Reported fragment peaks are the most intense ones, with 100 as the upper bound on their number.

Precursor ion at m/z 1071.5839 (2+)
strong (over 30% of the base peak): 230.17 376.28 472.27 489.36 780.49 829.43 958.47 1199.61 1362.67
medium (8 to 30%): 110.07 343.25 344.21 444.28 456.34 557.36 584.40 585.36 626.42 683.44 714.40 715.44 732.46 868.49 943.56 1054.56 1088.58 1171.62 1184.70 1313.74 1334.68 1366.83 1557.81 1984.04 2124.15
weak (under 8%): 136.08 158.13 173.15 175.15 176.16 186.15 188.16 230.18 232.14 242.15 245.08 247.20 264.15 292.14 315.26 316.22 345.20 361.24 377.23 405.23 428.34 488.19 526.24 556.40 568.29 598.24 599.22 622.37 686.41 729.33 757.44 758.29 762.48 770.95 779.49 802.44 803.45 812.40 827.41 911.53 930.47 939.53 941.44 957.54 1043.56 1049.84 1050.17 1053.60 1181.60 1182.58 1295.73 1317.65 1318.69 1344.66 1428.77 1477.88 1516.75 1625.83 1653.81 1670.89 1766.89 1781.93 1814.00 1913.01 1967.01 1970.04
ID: (+229.16)-NQIEDELQYPGHIK(+229.16), probability 0.99
Modifications: a TMT 6/10/11-plex tag on the N-terminus and a TMT 6/10/11-plex tag on K14
Error: +0.5 ppm
Intensity explained: 71%
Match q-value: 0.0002
Order taken from the database: L7-Q8
Ion assignments:
ion	m/z
immonium H	110.07
immonium Y	136.08
cleaved tag	230.17
int(QI)	242.15
int(ED)	245.08
int(PGH)	292.14
a1	316.22
b1	344.21
y1	376.28
int(PGHI)	405.23
a2	444.28
b2	472.27
y2	489.36
a3	557.36
b3	585.36
y3	626.42
y4	683.44
a4	686.41
b4	714.40
y5	780.49
b5-NH3	812.40
b12^2	827.41
b5	829.43
a6	930.47
b6-NH3	941.44
y6	943.56
b6	958.47
a8	1171.62
b8-H2O	1181.60
b8-NH3	1182.58
y8	1184.70
b8	1199.61
y9-H2O	1295.73
y9	1313.74
a9	1334.68
b9-H2O	1344.66
b9	1362.67
y10	1428.77
b11	1516.75
y11	1557.81
b12	1653.81
y12	1670.89
b13	1766.89
y13-NH3	1781.93

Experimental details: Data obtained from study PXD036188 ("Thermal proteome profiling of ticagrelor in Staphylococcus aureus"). The sample was obtained from Staphylococcus aureus. The sample: tmt mix: ticagrelor doses and temperatures (2D thermal proteome profiling). Proteolysis: trypsin. What were the spectra measured on? Q Exactive.